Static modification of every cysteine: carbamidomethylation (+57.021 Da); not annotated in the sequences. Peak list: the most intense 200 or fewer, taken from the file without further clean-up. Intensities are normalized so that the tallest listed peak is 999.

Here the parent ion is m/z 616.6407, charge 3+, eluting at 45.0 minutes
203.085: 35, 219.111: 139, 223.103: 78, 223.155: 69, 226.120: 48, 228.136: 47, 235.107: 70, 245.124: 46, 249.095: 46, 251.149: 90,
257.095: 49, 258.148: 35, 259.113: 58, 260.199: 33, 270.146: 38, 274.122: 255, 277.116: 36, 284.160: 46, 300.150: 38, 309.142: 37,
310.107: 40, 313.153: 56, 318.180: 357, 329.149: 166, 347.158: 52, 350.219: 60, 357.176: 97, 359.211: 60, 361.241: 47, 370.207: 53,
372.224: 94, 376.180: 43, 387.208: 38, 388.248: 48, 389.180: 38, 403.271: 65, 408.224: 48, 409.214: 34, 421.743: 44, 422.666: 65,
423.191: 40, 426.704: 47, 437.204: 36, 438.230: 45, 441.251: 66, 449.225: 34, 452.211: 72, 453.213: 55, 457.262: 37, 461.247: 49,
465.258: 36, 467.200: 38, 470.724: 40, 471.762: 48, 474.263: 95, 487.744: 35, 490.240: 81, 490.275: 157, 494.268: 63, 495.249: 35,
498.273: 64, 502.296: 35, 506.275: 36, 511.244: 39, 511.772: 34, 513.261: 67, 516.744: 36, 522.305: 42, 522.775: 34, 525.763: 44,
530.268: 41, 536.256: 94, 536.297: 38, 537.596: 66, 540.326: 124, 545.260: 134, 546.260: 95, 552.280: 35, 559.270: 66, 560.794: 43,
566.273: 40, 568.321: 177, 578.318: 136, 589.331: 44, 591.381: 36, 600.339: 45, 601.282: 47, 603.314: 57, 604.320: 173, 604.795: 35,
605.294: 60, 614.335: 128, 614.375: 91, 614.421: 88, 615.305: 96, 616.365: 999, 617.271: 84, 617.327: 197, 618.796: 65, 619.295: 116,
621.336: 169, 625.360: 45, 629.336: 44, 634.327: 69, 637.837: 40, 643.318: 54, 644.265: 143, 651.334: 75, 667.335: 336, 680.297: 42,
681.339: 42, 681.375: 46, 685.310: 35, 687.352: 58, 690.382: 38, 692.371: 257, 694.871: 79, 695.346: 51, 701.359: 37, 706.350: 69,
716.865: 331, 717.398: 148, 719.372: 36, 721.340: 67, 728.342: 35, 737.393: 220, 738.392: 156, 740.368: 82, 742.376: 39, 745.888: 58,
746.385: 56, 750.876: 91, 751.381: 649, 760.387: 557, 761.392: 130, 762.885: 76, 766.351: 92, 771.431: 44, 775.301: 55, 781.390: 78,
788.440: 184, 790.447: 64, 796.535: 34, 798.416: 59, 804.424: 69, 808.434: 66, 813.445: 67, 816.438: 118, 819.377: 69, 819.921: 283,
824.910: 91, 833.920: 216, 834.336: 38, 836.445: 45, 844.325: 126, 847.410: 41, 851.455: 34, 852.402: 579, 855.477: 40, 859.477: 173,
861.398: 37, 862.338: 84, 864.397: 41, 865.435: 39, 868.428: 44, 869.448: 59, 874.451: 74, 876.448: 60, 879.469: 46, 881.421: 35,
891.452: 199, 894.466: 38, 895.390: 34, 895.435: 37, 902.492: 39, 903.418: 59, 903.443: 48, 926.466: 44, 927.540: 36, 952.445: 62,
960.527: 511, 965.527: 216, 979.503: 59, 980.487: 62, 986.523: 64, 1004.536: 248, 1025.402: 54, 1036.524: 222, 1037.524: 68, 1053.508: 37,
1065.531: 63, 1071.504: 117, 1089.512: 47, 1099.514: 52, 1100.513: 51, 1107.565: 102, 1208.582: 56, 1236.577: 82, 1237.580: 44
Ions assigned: 329.149 y2, 980.487 y8, 219.111 b2, 318.180 b3, 568.321 b5, 740.368 b7, 868.428 b8, 667.335 b12++, 716.865 b13++, 760.387 b14++, 833.920 b15++, 552.280 b10-H2O++, 751.381 b14-H2O++, 824.910 b15-H2O++, 540.326 a5, 350.219 internal VIH
Top candidate: FAVIHGDQPRPDVSFY (99%)
Formula: C86H122N22O24
Error: +0.0 ppm
Explained intensity: 19%
Backbone bonds with an ion: 9 of 15
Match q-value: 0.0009
Termini: one end was not made by the enzyme

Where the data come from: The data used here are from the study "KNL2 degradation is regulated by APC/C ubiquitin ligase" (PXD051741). The biological material was derived from Arabidopsis thaliana. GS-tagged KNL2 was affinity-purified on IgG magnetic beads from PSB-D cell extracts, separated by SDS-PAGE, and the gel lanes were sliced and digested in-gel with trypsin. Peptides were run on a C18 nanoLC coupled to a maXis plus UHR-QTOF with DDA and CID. Sample details: extract: IgG bead affinity purification, in-gel tryptic digest. The digestion used trypsin. Note that the instrument was maXis.